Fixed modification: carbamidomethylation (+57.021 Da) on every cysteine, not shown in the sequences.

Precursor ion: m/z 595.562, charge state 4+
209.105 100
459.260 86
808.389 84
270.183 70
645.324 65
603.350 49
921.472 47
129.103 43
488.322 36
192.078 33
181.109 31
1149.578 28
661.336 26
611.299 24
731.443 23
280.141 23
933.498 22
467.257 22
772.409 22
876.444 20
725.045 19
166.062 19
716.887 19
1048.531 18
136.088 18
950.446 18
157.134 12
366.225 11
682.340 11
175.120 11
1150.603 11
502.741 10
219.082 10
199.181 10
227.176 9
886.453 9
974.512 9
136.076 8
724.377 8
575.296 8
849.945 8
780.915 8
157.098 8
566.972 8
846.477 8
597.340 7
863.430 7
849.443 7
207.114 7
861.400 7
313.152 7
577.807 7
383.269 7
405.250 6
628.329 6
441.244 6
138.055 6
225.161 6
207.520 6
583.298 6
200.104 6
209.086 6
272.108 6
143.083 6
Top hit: AHASMLAHQGLITDSDKDSILR
Confidence: 0.99
Other possibilities: none
Modified residues: none | Calculated mass: 2378.2012 Da | Share of listed intensity explained: 51% | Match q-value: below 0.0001 | Order not shown by the fragments: A1-H2, S4-L6, S19-L21
What each peak is:
- 175.120: y1
- 181.109: a2
- 199.181: internal LI-CO
- 209.105: b2
- 219.082: internal SM
- 227.176: internal LI
- 280.141: b3
- 366.225: y6++
- 459.260: y12+++
- 467.257: y8++
- 488.322: y4
- 502.741: b10++
- 575.296: y10++
- 603.350: y5
- 611.299: b6
- 682.340: b7
- 716.887: y13++
- 724.377: y20+++
- 731.443: y6
- 772.409: y14-NH3++
- 780.915: y14++
- 846.477: y7
- 849.443: y15++
- 849.945: y15++ isotope
- 876.444: y16-NH3++
- 933.498: y8
- 1048.531: y9
- 1149.578: y10

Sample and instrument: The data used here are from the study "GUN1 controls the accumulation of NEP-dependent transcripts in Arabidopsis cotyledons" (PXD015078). Source species: Arabidopsis thaliana. Sample conditions: strain: Col-0; genotype: wild type; material: seedlings (cotyledons); treatment: lincomycin; time: 6 days after sowing; extract: soluble protein fraction. The proteins had been digested by trypsin. Instrument used: Q Exactive.